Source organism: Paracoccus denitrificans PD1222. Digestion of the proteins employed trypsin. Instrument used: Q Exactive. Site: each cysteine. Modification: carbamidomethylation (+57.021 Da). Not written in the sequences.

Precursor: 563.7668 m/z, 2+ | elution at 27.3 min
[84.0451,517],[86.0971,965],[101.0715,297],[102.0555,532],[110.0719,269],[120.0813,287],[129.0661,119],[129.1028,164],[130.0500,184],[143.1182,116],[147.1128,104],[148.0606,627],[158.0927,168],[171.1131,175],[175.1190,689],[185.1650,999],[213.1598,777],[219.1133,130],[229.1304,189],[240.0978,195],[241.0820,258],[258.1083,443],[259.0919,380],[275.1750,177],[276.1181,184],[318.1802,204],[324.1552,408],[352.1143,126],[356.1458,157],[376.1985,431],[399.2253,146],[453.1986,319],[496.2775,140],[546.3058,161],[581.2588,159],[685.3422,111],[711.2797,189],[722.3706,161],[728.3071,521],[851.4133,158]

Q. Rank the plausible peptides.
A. IVADPPEEQE
ID confidence: confident, 99%

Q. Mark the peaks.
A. immonium E-H2O 84.05 | immonium L/I 86.10 | immonium Q 101.07 | immonium E 102.06 | y1-H2O 130.05 | internal VA-CO 143.12 | y1 148.06 | internal VA 171.11 | a2 185.17 | b2 213.16 | y2-H2O 258.11 | y2-NH3 259.09 | y2 276.12 | internal PPE 324.16 | internal PEE 356.15 | b4 399.23 | internal PPEE 453.20 | b5 496.28 | internal PPEEQ 581.26 | y6-NH3 711.28 | b7 722.37 | y6 728.31 | b8 851.41

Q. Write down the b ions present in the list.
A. b2, b4, b5, b7 and b8.